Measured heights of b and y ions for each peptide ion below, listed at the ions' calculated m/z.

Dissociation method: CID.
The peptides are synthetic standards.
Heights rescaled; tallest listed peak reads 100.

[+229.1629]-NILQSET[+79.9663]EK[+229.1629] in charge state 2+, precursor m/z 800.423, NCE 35
344.213	27 (b1)
376.276	73 (y1)
408.191	1 (y4++)
451.707	1 (y5++)
457.297	35 (b2)
505.318	75 (y2)
515.736	100 (y6++)
570.381	36 (b3)
572.278	5 (y7++)
628.820	10 (y8++)
686.332	15 (y3)
698.440	61 (b4)
785.472	30 (b5)
815.375	3 (y4)
902.407	18 (y5)
914.514	32 (b6)
1095.528	2 (b7)
1143.550	12 (y7)
1224.571	14 (b8)
1256.634	9 (y8)

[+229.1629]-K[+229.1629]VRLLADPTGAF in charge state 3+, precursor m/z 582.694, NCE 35
166.086	2 (y1)
237.123	2 (y2)
294.145	3 (y3)
343.752	3 (b2++)
492.245	20 (y5)
534.887	2 (b5++)
570.405	4 (b6++)
627.919	100 (b7++)
676.445	8 (b8++)
726.969	26 (b9++)
755.479	61 (b10++)
791.393	93 (y8)

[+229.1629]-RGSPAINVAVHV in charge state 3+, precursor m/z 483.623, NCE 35
255.145	14 (y2)
265.666	1 (b3++)
349.711	2 (b5++)
354.214	3 (y3)
376.227	2 (y7++)
386.271	2 (b1)
406.253	6 (b6++)
411.745	3 (y8++)
425.251	15 (y4)
443.293	2 (b2)
460.272	6 (y9++)
463.274	14 (b7++)
512.809	15 (b8++)
524.319	1 (y5)
530.325	1 (b3)
548.327	100 (b9++)
597.861	77 (b10++)
638.362	4 (y6)
666.391	7 (b11++)
698.415	1 (b5)
811.499	2 (b6)
1095.647	1 (b9)

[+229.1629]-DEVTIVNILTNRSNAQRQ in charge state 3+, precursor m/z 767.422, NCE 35
345.197	27 (b1)
431.236	5 (y3)
474.240	27 (b2)
487.250	9 (y8++)
502.273	9 (y4)
537.774	9 (y9++)
573.308	27 (b3)
616.316	5 (y5)
650.858	9 (y11++)
674.356	45 (b4)
703.348	32 (y6)
757.413	14 (y13++)
787.440	96 (b5)
799.459	36 (b12++)
842.975	36 (b13++)
859.449	9 (y7)
864.479	55 (y15++)
886.508	41 (b6)
899.997	36 (b14++)
914.013	73 (y16++)
935.515	18 (b15++)
978.535	59 (y17++)
999.544	45 (b16++)
1000.551	100 (b7)
1074.540	9 (y9)
1077.595	5 (b17++)
1113.635	23 (b8)
1226.719	9 (b9)

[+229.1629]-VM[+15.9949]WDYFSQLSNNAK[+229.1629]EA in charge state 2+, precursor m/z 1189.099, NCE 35
476.274	7 (b2)
538.301	1 (y8++)
576.355	12 (y3)
602.330	8 (y9++)
645.846	7 (y10++)
647.393	15 (y4)
662.353	5 (b3)
719.380	2 (y11++)
761.435	12 (y5)
777.380	21 (b4)
800.912	4 (y12++)
858.426	17 (y13++)
875.478	14 (y6)
940.444	4 (b5)
951.465	4 (y14++)
962.510	27 (y7)
1024.983	12 (y15++)
1075.594	26 (y8)
1080.053	14 (b14++)
1087.512	17 (b6)
1144.575	100 (b15++)
1174.544	9 (b7)
1203.653	2 (y9)
1290.685	21 (y10)
1302.603	8 (b8)
1415.687	12 (b9)
1437.754	14 (y11)
1502.719	4 (b10)
1600.817	43 (y12)
1616.762	2 (b11)
1715.844	6 (y13)
1730.805	1 (b12)
1901.923	4 (y14)

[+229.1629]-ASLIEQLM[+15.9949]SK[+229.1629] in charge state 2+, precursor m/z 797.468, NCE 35
301.207	17 (b1)
376.276	33 (y1)
388.239	23 (b2)
463.308	42 (y2)
490.768	2 (y6++)
501.323	56 (b3)
547.310	9 (y7++)
603.852	8 (y8++)
610.343	34 (y3)
614.407	84 (b4)
647.368	2 (y9++)
723.427	39 (y4)
743.450	100 (b5)
851.486	42 (y5)
871.509	59 (b6)
980.528	62 (y6)
984.593	64 (b7)
1093.612	34 (y7)
1131.628	11 (b8)
1206.697	12 (y8)
1218.660	12 (b9)
1293.729	22 (y9)

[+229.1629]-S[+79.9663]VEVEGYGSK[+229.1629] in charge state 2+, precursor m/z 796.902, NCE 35
370.711	2 (y5++)
376.276	17 (y1)
397.169	15 (b1)
463.308	9 (y2)
520.329	41 (y3)
549.287	2 (y8++)
598.822	6 (y9++)
625.280	26 (b3)
683.393	22 (y4)
724.348	35 (b4)
740.414	100 (y5)
853.391	50 (b5)
869.457	59 (y6)
910.412	6 (b6)
968.525	49 (y7)
1073.475	21 (b7)
1097.568	32 (y8)
1130.497	6 (b8)
1196.636	38 (y9)
1217.529	3 (b9)

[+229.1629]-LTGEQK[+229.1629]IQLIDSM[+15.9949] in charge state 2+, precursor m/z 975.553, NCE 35
343.254	1 (b1)
444.302	1 (b2)
558.345	2 (b6++)
614.887	5 (b7++)
630.366	4 (b4)
678.916	17 (b8++)
722.339	1 (y6)
735.458	27 (b9++)
758.425	2 (b5)
792.000	36 (b10++)
849.514	100 (b11++)
893.030	19 (b12++)
1115.682	5 (b6)
1192.681	1 (y8)
1228.767	6 (b7)
1320.740	1 (y9)
1356.825	5 (b8)
1469.909	2 (b9)
1607.851	3 (y12)

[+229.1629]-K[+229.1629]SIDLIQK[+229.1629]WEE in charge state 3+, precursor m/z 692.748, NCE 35
294.218	1 (b1++)
337.734	3 (b2++)
394.276	5 (b3++)
451.789	100 (b4++)
508.331	31 (b5++)
564.873	16 (b6++)
587.428	3 (b1)
628.903	14 (b7++)
645.351	2 (y8++)
674.460	2 (b2)
745.409	3 (y10++)
787.544	1 (b3)
807.531	16 (b8++)
820.440	14 (y4)
900.571	4 (b9++)
902.571	5 (b4)
948.499	14 (y5)
1015.655	3 (b5)
1061.583	5 (y6)
1128.739	4 (b6)
1174.667	16 (y7)
1289.694	2 (y8)

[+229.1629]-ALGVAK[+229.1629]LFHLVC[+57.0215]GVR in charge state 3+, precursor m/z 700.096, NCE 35
301.207	17 (b1)
331.209	7 (y3)
414.291	19 (b2)
471.313	14 (b3)
491.239	12 (y4)
494.263	2 (y8++)
499.842	40 (b6++)
556.384	100 (b7++)
570.381	17 (b4)
590.308	38 (y5)
629.918	52 (b8++)
641.418	17 (b5)
703.392	10 (y6)
729.434	14 (y10++)
754.990	40 (b10++)
764.953	19 (y11++)
804.524	24 (b11++)
814.487	12 (y12++)
840.451	43 (y7)
842.998	55 (y13++)
884.539	12 (b12++)
899.540	62 (y14++)
913.050	21 (b13++)
962.584	50 (b14++)
987.519	29 (y8)
998.676	2 (b6)
1100.603	17 (y9)
1111.760	5 (b7)
1258.829	5 (b8)

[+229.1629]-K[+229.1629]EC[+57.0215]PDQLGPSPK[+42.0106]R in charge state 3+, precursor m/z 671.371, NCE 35
294.218	2 (b1++)
313.685	1 (y5++)
345.224	6 (y2)
358.739	10 (b2++)
438.754	10 (b3++)
442.277	4 (y3)
487.281	2 (b4++)
520.280	1 (y9++)
529.309	6 (y4)
544.794	100 (b5++)
568.807	1 (y10++)
587.428	4 (b1)
608.823	41 (b6++)
626.362	12 (y5)
648.822	2 (y11++)
665.365	19 (b7++)
683.383	19 (y6)
693.876	17 (b8++)
713.343	3 (y12++)
716.471	2 (b2)
742.403	1 (b9++)
785.919	7 (b10++)
796.468	7 (y7)
834.445	1 (b11++)
876.501	1 (b3)
919.498	9 (b12++)
924.526	19 (y8)
1039.553	2 (y9)
1088.581	1 (b5)
1136.606	4 (y10)

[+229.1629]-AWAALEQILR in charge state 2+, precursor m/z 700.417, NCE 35
288.203	3 (y2)
301.207	58 (b1)
401.287	3 (y3)
487.287	54 (b2)
529.346	78 (y4)
558.324	55 (b3)
629.361	84 (b4)
658.388	22 (y5)
742.445	72 (b5)
771.472	30 (y6)
842.509	63 (y7)
871.488	87 (b6)
913.547	87 (y8)
999.546	65 (b7)
1099.626	100 (y9)
1112.630	37 (b8)
1225.714	23 (b9)

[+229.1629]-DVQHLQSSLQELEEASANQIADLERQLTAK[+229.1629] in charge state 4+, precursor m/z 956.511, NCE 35
345.197	4 (b1)
355.195	6 (b4++)
376.276	9 (y1)
411.737	3 (b5++)
444.266	2 (b2)
447.313	8 (y2)
473.306	7 (y6++)
475.766	19 (b6++)
519.282	7 (b7++)
537.827	5 (y7++)
548.361	20 (y3)
562.799	9 (b8++)
572.324	10 (b3)
594.369	9 (y8++)
619.341	4 (b9++)
629.688	2 (y15+++)
651.883	16 (y9++)
653.367	3 (y16+++)
661.445	5 (y4)
683.370	30 (b10++)
687.401	19 (y10++)
696.381	2 (y17+++)
709.383	13 (b4)
739.396	9 (y18+++)
743.943	21 (y11++)
747.891	90 (b11++)
777.090	2 (y19+++)
789.503	3 (y5)
804.433	56 (b12++)
807.972	10 (y12++)
820.104	2 (y20+++)
822.467	16 (b5)
862.791	2 (y21+++)
864.994	54 (y13++)
868.954	80 (b13++)
900.512	68 (y14++)
929.496	16 (y23+++)
933.476	100 (b14++)
944.029	66 (y15++)
945.604	23 (y6)
950.526	3 (b6)
968.994	16 (b15++)
979.547	85 (y16++)
1001.193	2 (y25+++)
1012.181	3 (b25+++)
1012.510	32 (b16++)
1037.558	6 (b7)
1038.888	36 (y26+++)
1044.068	66 (y17++)
1048.029	11 (b17++)
1054.867	24 (b26+++)
1084.574	4 (y27+++)
1092.562	4 (b27+++)
1105.050	7 (b18++)
1108.590	81 (y18++)
1124.590	4 (b8)
1126.244	13 (b28+++)
1127.260	10 (y28+++)
1149.923	5 (b29+++)
1160.283	7 (y29+++)
1165.132	57 (y19++)
1169.080	8 (b19++)
1187.731	6 (y8)
1225.622	18 (b20++)
1229.653	44 (y20++)
1237.674	8 (b9)
1261.140	10 (b21++)
1293.682	32 (y21++)
1302.758	1 (y9)
1318.654	10 (b22++)
1350.224	14 (y22++)
1365.732	2 (b10)
1373.795	2 (y10)
1375.196	5 (b23++)
1393.740	11 (y23++)
1437.256	10 (y24++)
1439.717	7 (b24++)
1494.775	2 (b11)
1557.828	2 (y26++)